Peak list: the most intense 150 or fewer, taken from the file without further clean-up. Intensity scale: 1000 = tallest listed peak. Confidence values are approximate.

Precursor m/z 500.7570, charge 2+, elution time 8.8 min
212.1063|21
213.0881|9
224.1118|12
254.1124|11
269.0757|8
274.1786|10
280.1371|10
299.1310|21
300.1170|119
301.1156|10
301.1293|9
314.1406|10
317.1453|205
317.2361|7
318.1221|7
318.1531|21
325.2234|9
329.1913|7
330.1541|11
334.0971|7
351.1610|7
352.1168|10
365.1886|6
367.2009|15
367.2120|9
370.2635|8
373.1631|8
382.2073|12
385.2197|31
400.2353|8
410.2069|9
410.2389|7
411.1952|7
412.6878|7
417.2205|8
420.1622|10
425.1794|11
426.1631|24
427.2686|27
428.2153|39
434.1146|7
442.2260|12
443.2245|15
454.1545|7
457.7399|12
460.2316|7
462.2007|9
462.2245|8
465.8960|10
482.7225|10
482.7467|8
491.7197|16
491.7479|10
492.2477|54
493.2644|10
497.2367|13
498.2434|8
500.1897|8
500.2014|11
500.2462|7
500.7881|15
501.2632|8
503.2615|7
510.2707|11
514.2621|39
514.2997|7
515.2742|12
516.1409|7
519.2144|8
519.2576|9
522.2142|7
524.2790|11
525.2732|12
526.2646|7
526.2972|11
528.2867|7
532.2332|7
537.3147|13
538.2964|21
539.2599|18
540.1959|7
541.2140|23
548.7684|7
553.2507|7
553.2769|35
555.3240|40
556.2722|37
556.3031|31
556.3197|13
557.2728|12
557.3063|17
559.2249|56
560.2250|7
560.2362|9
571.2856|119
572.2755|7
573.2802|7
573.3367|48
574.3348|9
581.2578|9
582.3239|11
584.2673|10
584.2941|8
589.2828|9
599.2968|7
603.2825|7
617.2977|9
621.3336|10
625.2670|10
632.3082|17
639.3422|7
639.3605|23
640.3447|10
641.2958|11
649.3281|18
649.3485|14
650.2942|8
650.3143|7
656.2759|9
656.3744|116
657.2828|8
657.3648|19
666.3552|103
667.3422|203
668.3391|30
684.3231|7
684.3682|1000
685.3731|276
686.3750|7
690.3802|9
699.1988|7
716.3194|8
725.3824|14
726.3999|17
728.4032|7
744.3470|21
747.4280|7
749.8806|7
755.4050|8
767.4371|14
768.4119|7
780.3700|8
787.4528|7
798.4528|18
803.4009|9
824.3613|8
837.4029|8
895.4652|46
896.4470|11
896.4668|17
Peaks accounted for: none made
Rank 1: not identified
Observed mass: 999.499 Da

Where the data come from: Protease: trypsin. Mass spectrometer used: timsTOF Pro.